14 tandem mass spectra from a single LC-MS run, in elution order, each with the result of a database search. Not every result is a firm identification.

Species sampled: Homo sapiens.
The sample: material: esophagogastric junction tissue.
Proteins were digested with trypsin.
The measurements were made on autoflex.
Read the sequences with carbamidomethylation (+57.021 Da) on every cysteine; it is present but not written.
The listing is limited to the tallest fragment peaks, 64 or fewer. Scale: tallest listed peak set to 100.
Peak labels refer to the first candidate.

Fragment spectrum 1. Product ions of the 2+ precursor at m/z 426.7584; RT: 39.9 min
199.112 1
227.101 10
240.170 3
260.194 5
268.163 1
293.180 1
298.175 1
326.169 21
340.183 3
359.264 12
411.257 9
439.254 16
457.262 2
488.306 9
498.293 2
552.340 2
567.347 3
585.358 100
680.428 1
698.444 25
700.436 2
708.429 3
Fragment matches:
260.194,y2
359.264,y3
Match: KHMPVLK - very likely
Formula: C39H69N11O8S; Error: -3.4 ppm; Protein match: N-chimaerin (CHN1, P15882); Location: 159-165; Protein's organism: Homo sapiens

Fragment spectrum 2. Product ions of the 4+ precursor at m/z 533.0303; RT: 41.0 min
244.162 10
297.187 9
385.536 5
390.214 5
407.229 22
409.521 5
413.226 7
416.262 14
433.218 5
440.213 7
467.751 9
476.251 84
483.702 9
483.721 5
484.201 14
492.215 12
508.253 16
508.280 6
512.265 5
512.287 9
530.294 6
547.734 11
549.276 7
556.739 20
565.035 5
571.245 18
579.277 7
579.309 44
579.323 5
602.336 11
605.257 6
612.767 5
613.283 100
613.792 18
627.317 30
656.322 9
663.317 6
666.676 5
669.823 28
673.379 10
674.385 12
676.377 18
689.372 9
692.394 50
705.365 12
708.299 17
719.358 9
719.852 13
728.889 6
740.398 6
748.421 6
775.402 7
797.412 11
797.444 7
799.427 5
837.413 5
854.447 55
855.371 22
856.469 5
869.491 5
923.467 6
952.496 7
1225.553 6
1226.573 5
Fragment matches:
244.162,y2
407.229,y3
508.280,y4
579.309,y5
692.394,y6
1225.553,b10
613.283,b10 2+
669.823,b11 2+
719.358,b12 2+
674.385,y6-H2O
728.889,y13-H2O 2+
797.412,y14-H2O 2+
Match: IEQFHSRPDDIVIATYPK - very likely
Formula: C97H149N25O29; Error: -1.5 ppm; Protein match: Sulfotransferase 1B1 (SULT1B1, O43704); Location: 31-48; Protein's organism: Homo sapiens

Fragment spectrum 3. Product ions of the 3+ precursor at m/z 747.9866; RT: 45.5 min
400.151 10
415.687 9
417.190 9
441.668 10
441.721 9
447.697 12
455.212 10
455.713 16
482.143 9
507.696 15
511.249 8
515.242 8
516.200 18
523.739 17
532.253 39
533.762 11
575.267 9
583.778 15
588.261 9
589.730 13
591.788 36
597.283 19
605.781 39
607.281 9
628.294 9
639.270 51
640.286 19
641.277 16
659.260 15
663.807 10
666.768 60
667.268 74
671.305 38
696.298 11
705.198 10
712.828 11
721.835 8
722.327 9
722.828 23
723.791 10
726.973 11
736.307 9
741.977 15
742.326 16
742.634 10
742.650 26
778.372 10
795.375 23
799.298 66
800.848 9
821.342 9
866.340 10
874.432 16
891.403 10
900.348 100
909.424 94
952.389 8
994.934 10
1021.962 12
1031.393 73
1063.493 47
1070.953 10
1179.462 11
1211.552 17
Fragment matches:
639.270,y5
799.298,y6
400.151,y6 2+
900.348,y7
1031.393,y8
516.200,y8 2+
589.730,y9 2+
666.768,y11 2+
723.791,y12 2+
597.283,b5
795.375,b7
909.424,b8
455.212,b8 2+
1063.493,b10
532.253,b10 2+
605.781,b11 2+
671.305,b12 2+
721.835,b13 2+
441.668,y7-H2O 2+
507.696,y8-NH3 2+
891.403,b8-H2O
523.739,b10-NH3 2+
712.828,b13-H2O 2+
741.977,precursor-NH3 3+
455.713,b8 2+ isotope
667.268,y11 2+ isotope
Match: CIVHSPTNPGFMTCSDDFR as its M+1 isotope - very likely
Formula: C94H141N27O31S3

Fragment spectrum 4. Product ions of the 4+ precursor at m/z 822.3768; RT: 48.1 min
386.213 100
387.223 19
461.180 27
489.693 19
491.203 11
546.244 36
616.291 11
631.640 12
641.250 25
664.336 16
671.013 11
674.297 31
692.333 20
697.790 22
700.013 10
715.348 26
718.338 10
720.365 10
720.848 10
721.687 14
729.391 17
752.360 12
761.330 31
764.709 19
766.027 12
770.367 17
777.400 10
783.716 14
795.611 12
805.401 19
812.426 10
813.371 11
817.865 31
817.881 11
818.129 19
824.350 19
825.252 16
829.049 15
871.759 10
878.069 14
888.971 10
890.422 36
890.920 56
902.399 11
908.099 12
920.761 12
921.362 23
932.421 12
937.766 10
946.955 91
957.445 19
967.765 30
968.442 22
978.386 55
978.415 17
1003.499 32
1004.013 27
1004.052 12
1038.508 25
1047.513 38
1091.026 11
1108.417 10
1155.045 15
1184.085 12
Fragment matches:
386.213,y4
546.244,y5
674.297,y6
761.330,y7
921.362,y8
461.180,y8 2+
978.386,y9
489.693,y9 2+
641.250,y12 2+
697.790,y13 2+
890.422,b17 2+
946.955,b18 2+
631.640,b18 3+
1003.499,b19 2+
1155.045,b22 2+
770.367,b22 3+
967.765,b27 3+
978.415,b9-NH3
1038.508,b20-NH3 2+
817.881,precursor-H2O 4+
818.129,precursor-NH3 4+
890.920,b17 2+ isotope
Match: EYADSFGKPPHPIPAGDILSSEGCSQCPGGR - very likely
Formula: C140H212N40O48S2; Error: -1.2 ppm; Protein match: Isoform 3 of Ethanolamine-phosphate cytidylyltransferase (PCYT2, Q99447-3); Location: 172-202; Protein's organism: Homo sapiens

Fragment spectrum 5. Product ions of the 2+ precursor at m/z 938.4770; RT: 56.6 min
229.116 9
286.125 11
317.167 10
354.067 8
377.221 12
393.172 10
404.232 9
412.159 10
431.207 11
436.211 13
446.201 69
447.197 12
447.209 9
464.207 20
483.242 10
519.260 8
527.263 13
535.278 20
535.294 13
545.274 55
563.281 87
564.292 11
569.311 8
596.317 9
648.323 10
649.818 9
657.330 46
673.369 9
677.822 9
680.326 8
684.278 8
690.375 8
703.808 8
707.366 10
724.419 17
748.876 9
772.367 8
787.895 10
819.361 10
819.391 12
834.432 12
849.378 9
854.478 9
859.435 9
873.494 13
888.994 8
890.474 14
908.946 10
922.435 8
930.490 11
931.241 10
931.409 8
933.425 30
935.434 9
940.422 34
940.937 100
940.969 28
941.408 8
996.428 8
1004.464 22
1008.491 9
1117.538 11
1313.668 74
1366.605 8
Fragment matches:
819.391,y8
933.425,y9
1004.464,y10
1117.538,y11
1313.668,y13
657.330,y13 2+
859.435,y17 2+
393.172,b4
464.207,b5
563.281,b6
648.323,y13-H2O 2+
446.201,b5-H2O
545.274,b6-H2O
854.478,b9-H2O
Match: ASFSAVPVLANPAATSGCR - very likely
Formula: C80H130N24O26S; Error: +4.6 ppm; Protein match: N-acyl-aromatic-L-amino acid amidohydrolase (carboxylate-forming) (ACY3, Q96HD9); Location: 44-62; Protein's organism: Homo sapiens

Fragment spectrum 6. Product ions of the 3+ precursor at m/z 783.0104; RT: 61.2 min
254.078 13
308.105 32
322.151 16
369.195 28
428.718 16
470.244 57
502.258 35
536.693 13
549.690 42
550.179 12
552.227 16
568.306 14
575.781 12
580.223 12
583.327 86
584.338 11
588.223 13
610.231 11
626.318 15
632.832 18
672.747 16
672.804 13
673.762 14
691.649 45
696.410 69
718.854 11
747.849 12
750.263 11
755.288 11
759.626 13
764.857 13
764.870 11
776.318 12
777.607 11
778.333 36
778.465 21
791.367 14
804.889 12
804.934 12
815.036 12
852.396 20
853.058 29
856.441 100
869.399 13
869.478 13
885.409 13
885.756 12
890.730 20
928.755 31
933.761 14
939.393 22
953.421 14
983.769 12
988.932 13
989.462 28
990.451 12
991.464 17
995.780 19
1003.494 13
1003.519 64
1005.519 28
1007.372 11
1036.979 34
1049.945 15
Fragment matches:
369.195,y3
470.244,y4
583.327,y5
696.410,y6
856.441,y7
428.718,y7 2+
1003.519,y8
502.258,y8 2+
791.367,y13 2+
1036.979,y18 2+
691.649,y18 3+
580.223,b5
549.690,b10 2+
672.747,b12 2+
939.393,b16 2+
1049.945,b18-NH3 2+
308.105,int(CF)
Match: CNPAHADGDCFVFCILTHGR - near certain
Formula: C99H147N31O30S3; Error: +0.1 ppm; Protein match: Caspase-10 (CASP10, Q92851); Location: 341-360; Protein's organism: Homo sapiens

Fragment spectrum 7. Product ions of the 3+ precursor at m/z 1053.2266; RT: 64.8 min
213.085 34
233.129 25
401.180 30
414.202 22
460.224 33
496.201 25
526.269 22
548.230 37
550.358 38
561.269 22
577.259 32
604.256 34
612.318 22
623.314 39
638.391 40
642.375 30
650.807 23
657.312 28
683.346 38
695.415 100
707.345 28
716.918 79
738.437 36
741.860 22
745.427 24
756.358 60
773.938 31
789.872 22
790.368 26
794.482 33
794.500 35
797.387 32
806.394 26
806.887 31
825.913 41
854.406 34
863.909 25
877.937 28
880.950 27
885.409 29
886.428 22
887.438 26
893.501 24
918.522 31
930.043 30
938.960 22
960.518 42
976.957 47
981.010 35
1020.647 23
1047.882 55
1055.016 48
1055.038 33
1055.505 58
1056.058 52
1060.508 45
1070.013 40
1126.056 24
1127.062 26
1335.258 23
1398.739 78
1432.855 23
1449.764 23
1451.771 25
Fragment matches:
638.391,y5
695.415,y6
794.482,y7
1020.647,y9
1432.855,y13
716.918,y13 2+
773.938,y14 2+
1398.739,y26 2+
548.230,b5
806.394,b15 2+
1126.056,b21 2+
1449.764,b27 2+
886.428,b9-H2O
797.387,b15-H2O 2+
854.406,b16-H2O 2+
1060.508,b20-H2O 2+
233.129,a2
Match: M(+15.99)ITEGGVSINHQQVTNPESVLIVGQHILK - very likely
Formula: C137H229N39O44S; Error: -0.7 ppm; Protein match: Tyrosine--tRNA ligase, mitochondrial (YARS2, Q9Y2Z4); Location: 428-456; Protein's organism: Homo sapiens

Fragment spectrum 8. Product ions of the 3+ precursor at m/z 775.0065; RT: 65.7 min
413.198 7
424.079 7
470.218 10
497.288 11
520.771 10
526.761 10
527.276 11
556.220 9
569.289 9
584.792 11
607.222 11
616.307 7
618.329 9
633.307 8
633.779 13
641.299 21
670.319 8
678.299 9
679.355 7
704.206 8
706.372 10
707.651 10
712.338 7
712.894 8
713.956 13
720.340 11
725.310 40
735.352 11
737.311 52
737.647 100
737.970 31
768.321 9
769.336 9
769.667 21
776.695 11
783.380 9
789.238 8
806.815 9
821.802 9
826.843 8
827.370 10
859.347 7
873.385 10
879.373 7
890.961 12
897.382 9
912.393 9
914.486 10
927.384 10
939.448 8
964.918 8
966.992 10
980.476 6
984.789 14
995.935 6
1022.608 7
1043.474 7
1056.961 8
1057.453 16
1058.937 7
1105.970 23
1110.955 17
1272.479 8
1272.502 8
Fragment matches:
725.310,y5
1056.961,y15 2+
737.311,y16 3+
939.448,b7
470.218,b7 2+
526.761,b8 2+
641.299,b10 2+
769.336,precursor-NH3 3+
737.647,y16 3+ isotope
769.667,precursor-NH3 3+ isotope
1057.453,y15 2+ isotope
Match: IPWQNYHLNDWMEEEYR - very likely
Formula: C106H143N27O31S; Error: -8.1 ppm; Protein match: Galactoside alpha-(1,2)-fucosyltransferase 2 (FUT2, Q10981); Location: 122-138; Protein's organism: Homo sapiens

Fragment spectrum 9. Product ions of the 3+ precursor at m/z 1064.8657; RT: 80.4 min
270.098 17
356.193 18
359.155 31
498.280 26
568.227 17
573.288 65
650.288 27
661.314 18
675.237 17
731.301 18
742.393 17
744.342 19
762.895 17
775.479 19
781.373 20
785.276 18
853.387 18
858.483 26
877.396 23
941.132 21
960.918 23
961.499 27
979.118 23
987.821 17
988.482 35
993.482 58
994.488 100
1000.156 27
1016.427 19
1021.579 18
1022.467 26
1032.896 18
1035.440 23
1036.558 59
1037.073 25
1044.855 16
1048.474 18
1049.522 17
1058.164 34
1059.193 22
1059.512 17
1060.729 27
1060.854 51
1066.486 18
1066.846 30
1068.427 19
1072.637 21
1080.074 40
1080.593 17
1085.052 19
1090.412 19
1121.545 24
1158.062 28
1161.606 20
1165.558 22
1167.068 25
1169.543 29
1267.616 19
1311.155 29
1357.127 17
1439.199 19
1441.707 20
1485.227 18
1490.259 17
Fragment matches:
775.479,y6
1036.558,y18 2+
1080.074,y19 2+
1439.199,y25 2+
993.482,y26 3+
573.288,b5
1016.427,b9-H2O
1059.193,precursor-NH3 3+
Match: TLTQESCDVSPVLTQAMEALQDRPVLYK - toss-up

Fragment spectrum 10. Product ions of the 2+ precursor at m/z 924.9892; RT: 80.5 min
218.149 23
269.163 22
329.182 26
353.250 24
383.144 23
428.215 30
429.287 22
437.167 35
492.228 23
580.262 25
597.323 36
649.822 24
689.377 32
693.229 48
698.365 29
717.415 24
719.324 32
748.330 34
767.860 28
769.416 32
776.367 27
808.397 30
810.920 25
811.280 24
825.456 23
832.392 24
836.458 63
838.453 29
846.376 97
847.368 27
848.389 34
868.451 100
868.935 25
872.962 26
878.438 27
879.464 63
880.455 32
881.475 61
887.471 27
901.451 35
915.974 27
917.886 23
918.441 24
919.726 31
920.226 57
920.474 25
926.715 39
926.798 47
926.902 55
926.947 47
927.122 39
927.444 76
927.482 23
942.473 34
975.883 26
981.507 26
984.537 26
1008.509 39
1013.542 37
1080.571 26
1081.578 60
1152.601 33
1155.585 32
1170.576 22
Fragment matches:
689.377,y7
836.458,y8
1080.571,y10
868.451,y17 2+
597.323,b6
698.365,b7
769.416,b8
1013.542,b10
810.920,y16-H2O 2+
915.974,precursor-H2O 2+
Match: LPGISETAMIFAGVDVTK - very likely
Formula: C83H137N19O26S; Error: -3.5 ppm; Protein match: Succinate dehydrogenase [ubiquinone] flavoprotein subunit, mitochondrial (SDHA, P31040); Location: 380-397; Protein's organism: Homo sapiens

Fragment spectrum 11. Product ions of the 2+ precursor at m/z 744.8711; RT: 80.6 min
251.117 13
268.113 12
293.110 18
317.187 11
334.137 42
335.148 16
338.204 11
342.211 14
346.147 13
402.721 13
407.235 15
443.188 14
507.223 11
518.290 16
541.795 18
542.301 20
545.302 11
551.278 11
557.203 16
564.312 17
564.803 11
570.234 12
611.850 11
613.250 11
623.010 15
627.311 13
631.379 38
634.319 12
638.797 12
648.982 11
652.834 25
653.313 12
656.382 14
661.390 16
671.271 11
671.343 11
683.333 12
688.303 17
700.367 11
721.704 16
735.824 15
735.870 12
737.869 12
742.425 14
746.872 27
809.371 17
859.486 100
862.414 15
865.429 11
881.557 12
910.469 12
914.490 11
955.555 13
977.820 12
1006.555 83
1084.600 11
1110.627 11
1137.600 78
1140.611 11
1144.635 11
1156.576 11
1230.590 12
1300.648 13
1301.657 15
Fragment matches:
518.290,y4
631.379,y5
859.486,y7
1006.555,y8
1137.600,y9
1300.648,y10
334.137,b3-H2O
735.870,precursor-H2O 2+
507.223,int(MFDL)
557.203,int(YMFD)
1301.657,y10 isotope
Match: STYMFDLLLETR - near certain
Formula: C67H105N15O21S; Error: -3.6 ppm; Protein match: Ubiquitin carboxyl-terminal hydrolase 47 (USP47, Q96K76); Location: 689-700; Protein's organism: Homo sapiens

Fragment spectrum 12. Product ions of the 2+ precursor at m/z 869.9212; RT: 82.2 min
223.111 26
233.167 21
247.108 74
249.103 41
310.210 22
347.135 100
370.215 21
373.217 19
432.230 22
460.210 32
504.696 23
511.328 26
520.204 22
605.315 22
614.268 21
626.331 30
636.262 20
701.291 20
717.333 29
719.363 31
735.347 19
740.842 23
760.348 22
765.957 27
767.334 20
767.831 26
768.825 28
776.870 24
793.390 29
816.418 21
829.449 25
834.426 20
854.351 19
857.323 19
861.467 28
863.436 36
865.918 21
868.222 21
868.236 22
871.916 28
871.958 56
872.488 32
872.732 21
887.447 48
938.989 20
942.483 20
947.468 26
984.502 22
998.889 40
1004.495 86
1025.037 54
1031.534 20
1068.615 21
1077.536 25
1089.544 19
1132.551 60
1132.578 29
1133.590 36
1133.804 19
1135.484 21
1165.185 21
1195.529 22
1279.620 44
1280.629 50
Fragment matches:
605.315,y4
719.363,y5
947.468,y7
1004.495,y8
1132.551,y10
1279.620,y11
776.870,y13 2+
347.135,b3
735.347,b7
717.333,b7-H2O
1280.629,y11 isotope
Match: SVCIFGAGDLNWMLR - near certain
Formula: C77H119N21O21S2; Error: -3.0 ppm; Protein match: Beta-1,3-galactosyl-O-glycosyl-glycoprotein beta-1,6-N-acetylglucosaminyltransferase (GCNT1, Q02742); Location: 379-393; Protein's organism: Homo sapiens

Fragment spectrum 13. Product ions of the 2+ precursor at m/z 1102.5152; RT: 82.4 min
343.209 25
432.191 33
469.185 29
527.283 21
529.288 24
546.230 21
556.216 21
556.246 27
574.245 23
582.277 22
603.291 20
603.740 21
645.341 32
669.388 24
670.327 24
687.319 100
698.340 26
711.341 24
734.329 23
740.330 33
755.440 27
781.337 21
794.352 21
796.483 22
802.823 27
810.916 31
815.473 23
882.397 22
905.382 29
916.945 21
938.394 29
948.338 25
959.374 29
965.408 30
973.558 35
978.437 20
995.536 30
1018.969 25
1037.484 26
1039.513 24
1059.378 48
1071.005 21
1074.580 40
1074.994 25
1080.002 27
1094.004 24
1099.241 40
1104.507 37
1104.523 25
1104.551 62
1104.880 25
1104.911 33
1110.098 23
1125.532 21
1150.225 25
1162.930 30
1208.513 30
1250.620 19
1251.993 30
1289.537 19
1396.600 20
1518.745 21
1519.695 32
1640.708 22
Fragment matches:
603.291,y5
734.329,y6
574.245,b5
687.319,b6
556.216,b5-H2O
1094.004,precursor-NH3 2+
Match: DEESLIPETIDDLMTPEEK - toss-up

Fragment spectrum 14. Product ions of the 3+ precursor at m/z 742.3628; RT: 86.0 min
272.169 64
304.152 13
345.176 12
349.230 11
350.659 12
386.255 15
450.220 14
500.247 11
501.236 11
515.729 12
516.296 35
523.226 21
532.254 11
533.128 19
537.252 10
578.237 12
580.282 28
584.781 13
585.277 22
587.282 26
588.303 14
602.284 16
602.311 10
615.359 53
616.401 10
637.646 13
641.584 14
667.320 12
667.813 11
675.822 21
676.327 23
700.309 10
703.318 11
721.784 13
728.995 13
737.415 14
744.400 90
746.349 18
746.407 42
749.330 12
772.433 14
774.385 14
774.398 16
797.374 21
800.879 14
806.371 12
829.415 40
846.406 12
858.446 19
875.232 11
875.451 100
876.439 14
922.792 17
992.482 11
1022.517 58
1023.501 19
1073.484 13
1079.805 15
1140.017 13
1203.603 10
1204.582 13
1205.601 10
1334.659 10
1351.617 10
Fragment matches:
272.169,y2
516.296,y4
615.359,y5
744.400,y6
875.451,y7
1022.517,y8
829.415,b7
1203.603,b10
602.284,b10 2+
675.822,b11 2+
1073.484,b9-NH3
667.320,b11-NH3 2+
846.406,b14-H2O 2+
587.282,int(PNFDI)
676.327,b11 2+ isotope
Match: KNPNFDICTLFMEVMLPR - very likely
Formula: C99H157N25O27S3; Error: -8.0 ppm; Protein match: Dysferlin (DYSF, O75923); Location: 1376-1393; Protein's organism: Homo sapiens